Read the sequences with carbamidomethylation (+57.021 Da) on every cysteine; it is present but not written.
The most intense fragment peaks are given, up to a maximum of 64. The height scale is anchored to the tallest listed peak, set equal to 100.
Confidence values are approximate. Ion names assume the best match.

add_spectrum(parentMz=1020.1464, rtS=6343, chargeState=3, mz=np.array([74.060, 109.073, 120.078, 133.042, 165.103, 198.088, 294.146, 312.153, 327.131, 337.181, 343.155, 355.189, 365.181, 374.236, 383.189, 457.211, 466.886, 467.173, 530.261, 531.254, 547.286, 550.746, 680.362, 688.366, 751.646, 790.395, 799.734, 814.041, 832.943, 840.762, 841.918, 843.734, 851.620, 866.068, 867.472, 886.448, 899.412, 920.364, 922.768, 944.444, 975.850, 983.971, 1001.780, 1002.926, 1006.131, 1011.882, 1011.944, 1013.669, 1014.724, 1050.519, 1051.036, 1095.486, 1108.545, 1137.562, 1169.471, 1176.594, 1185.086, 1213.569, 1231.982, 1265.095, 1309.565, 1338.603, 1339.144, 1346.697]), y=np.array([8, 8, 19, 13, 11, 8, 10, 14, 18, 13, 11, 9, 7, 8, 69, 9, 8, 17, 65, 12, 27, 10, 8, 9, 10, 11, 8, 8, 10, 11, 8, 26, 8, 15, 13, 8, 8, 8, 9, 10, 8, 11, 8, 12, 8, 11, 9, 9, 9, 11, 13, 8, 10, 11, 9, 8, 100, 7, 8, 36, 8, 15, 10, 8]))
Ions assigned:
74.06,y1++
120.08,immonium F
133.04,immonium C(cam)
294.15,b3-H2O
312.15,b3
327.13,PGDG internal
365.18,b4-H2O
383.19,b4
530.26,b5
886.45,y17++
1050.52,y21++
1176.59,y24-NH3++
1185.09,y24++
1265.10,y25++
Ranking:
* (pyro)-QVTAFCPGDGAISFIDEHDEVTIAGIGGAK 60%
* none of these 40%
Observed mass: 3057.417 Da

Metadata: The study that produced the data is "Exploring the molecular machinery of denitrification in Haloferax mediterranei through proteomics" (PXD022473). Sample source (organism): Haloferax mediterranei ATCC 33500. Digestion: trypsin. Fragmented using CID.